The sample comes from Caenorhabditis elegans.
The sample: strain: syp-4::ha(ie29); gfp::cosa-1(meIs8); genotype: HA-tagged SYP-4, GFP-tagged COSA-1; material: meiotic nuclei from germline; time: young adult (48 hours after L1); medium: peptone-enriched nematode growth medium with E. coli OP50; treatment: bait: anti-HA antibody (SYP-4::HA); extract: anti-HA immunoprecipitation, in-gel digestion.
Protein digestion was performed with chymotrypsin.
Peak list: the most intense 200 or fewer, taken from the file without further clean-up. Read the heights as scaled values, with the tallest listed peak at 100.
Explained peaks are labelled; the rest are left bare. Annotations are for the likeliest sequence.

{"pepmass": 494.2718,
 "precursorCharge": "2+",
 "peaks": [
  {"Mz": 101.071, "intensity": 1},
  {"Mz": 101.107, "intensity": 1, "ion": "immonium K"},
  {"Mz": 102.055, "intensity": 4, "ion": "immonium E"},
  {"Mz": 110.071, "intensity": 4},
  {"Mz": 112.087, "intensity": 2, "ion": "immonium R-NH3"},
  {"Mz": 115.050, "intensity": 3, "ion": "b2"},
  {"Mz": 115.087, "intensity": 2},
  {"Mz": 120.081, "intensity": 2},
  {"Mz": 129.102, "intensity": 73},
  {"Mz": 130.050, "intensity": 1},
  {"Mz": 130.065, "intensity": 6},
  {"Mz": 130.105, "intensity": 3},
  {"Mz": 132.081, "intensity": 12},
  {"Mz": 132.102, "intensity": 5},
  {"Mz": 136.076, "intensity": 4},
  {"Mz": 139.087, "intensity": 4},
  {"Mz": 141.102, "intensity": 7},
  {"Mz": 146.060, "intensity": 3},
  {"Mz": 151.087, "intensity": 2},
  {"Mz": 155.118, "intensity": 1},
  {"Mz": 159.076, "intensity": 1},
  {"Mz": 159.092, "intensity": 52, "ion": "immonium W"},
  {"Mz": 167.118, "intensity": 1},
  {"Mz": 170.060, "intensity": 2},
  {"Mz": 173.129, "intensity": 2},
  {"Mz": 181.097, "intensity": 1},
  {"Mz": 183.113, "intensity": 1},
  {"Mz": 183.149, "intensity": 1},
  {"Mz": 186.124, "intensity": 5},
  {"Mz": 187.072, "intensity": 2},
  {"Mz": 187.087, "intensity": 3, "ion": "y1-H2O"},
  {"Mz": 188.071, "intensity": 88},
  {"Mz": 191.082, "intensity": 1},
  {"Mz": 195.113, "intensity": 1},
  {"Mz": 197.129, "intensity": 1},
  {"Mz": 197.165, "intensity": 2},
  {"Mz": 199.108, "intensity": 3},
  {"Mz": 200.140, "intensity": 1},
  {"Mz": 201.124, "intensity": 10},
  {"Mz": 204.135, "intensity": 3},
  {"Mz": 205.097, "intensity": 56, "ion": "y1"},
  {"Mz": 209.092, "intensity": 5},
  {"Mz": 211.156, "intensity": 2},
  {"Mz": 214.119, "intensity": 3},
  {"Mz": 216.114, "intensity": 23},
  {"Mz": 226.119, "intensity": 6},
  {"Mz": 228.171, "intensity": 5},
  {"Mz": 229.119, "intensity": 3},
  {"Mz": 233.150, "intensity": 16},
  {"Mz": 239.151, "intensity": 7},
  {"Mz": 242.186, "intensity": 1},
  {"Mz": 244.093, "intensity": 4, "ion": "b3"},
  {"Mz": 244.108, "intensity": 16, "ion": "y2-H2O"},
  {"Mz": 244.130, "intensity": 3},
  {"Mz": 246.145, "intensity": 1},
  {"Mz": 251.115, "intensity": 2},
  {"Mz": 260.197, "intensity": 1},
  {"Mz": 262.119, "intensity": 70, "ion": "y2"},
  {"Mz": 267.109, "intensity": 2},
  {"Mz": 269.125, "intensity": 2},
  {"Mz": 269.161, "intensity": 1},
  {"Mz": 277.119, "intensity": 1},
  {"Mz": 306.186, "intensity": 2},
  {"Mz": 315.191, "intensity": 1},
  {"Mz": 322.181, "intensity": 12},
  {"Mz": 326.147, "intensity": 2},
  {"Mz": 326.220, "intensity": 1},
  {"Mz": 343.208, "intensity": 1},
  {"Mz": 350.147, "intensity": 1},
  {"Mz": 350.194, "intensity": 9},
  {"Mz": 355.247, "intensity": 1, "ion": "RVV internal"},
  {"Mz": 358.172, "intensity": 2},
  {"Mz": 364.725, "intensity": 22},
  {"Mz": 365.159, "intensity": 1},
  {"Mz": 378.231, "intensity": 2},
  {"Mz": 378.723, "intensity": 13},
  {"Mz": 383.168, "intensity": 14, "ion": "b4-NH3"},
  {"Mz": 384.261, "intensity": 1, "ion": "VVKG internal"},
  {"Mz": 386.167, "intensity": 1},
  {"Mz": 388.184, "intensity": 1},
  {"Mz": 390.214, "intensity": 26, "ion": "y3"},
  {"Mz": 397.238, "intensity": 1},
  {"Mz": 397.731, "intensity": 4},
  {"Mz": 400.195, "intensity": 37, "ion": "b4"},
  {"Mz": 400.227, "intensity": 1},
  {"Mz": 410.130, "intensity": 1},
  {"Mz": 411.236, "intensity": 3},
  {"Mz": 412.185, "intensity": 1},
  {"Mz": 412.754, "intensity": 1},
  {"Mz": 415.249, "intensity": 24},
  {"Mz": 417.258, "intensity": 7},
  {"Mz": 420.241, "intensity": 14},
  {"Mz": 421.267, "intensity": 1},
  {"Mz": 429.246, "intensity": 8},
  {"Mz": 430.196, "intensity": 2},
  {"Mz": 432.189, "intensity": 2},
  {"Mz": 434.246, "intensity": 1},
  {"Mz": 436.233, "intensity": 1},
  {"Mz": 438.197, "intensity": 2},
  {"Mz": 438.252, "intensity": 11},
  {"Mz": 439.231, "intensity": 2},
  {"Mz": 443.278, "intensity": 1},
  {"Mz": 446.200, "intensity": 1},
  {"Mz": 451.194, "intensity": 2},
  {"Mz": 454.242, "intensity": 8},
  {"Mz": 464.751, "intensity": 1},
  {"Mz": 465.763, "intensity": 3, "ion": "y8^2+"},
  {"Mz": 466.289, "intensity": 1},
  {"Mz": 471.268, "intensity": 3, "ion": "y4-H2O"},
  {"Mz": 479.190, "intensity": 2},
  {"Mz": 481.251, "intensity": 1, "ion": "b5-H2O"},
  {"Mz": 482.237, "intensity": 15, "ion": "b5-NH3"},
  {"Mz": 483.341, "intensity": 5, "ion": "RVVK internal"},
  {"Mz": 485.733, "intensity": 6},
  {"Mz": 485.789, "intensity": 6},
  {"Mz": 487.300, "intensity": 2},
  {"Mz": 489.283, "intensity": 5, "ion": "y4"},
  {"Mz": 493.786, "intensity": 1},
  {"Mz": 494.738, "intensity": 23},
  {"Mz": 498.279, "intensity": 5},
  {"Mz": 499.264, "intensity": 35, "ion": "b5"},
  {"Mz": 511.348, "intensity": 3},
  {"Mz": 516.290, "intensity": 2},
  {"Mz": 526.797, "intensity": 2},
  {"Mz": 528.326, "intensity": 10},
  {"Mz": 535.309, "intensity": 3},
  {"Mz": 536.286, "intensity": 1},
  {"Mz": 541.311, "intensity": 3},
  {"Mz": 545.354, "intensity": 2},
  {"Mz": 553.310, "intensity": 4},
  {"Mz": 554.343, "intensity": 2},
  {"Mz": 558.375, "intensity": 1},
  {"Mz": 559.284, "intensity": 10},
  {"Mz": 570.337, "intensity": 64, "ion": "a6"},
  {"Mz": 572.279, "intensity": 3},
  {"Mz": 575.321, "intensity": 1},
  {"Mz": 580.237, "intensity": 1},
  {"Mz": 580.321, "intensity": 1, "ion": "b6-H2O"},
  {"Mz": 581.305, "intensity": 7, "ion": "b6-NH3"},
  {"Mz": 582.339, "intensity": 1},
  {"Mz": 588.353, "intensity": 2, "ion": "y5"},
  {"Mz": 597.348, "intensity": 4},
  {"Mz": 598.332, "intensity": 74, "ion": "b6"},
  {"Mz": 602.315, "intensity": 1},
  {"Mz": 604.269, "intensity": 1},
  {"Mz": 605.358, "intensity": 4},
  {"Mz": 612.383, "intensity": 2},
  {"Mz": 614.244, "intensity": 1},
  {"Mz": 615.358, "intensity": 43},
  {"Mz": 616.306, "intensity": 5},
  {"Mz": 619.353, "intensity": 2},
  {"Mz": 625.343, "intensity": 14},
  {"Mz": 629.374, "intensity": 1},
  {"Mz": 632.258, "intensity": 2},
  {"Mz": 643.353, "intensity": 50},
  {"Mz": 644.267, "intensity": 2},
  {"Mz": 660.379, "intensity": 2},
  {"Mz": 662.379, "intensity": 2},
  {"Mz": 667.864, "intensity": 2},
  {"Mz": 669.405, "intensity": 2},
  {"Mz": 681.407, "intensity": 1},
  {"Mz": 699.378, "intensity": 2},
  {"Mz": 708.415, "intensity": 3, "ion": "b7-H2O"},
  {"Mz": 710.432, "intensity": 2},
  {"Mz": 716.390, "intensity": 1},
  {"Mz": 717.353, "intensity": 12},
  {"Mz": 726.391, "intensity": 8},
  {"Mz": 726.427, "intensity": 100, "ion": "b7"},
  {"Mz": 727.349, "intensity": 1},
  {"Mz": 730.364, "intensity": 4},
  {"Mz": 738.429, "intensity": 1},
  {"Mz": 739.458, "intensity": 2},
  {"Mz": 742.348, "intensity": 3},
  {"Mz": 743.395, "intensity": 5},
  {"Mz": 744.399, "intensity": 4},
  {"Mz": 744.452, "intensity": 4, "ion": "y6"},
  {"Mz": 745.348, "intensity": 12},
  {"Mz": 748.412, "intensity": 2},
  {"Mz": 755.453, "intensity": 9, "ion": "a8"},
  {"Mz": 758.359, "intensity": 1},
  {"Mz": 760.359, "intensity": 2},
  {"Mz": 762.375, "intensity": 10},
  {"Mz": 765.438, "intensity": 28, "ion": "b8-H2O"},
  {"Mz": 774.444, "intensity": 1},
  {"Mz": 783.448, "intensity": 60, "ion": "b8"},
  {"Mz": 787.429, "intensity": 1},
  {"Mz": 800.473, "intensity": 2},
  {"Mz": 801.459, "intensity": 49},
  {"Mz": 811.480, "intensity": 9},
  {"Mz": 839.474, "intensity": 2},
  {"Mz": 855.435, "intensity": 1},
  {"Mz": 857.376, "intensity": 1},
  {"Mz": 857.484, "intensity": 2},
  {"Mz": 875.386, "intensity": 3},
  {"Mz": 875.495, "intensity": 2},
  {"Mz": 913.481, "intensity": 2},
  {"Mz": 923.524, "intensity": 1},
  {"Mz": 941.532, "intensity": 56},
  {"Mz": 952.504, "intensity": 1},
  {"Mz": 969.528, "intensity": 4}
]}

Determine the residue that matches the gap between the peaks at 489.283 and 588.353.
Subtraction gives 99.070, which matches the residue mass of valine (V) (99.068).

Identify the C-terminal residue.
Tryptophan, i.e. W.

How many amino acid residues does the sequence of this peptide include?
The peptide is 9 residues long.

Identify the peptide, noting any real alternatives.
GGERVVKGW [near certain, 99%]

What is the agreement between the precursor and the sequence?
Calc. m/z 494.2722, error -0.7 ppm.

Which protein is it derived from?
Large ribosomal subunit protein bL28m (mrpl-28, O76606), residues 104 to 112.